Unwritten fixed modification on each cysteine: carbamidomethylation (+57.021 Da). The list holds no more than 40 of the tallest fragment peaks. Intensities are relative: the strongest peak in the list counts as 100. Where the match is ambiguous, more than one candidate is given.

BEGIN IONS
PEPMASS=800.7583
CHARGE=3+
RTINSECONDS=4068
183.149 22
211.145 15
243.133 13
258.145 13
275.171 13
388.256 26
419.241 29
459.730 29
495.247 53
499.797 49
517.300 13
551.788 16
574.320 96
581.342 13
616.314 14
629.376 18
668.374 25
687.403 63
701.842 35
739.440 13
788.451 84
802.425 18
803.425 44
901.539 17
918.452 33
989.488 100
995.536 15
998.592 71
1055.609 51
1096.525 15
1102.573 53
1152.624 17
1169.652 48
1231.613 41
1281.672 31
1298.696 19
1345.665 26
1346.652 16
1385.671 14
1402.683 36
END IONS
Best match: VYRPICEALENGPLTLGELQK (confidence 99%)
PTMs: only the fixed ones
Molecular formula: C106H174N28O33S
Theoretical neutral mass: 2399.2519 Da
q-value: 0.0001
Species: Synechocystis sp.
Observed mass: 2399.253 Da
Order not shown by the fragments: V1-R3, P4-I5, C6-E7, Q20-K21
Explained peaks: int PI-CO = 183.149 | int PI = 211.145 | int LE = 243.133 | y2-NH3 = 258.145 | y2 = 275.171 | y3 = 388.256 | b3 = 419.241 | b7++ = 459.730 | b8++ = 495.247 | y9++ = 499.797 | y4 = 517.300 | b9++ = 551.788 | y5 = 574.320 | b10++ = 616.314 | b5 = 629.376 | y6 = 687.403 | b12++ = 701.842 | y7 = 788.451 | y8 = 901.539 | b7 = 918.452 | b8 = 989.488 | y9 = 998.592 | y10 = 1055.609 | b9 = 1102.573 | y11-NH3 = 1152.624 | y11 = 1169.652 | b10 = 1231.613 | y12-NH3 = 1281.672 | y12 = 1298.696 | b11 = 1345.665 | b12 = 1402.683

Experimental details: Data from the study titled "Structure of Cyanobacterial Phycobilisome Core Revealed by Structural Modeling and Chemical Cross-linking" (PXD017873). Species sampled: Synechocystis sp. PCC 6803 substr. GT-S. Conditions of this sample: treatment: BS3 chemical cross-linking. The proteins underwent trypsin digestion. The data come from Q Exactive HF.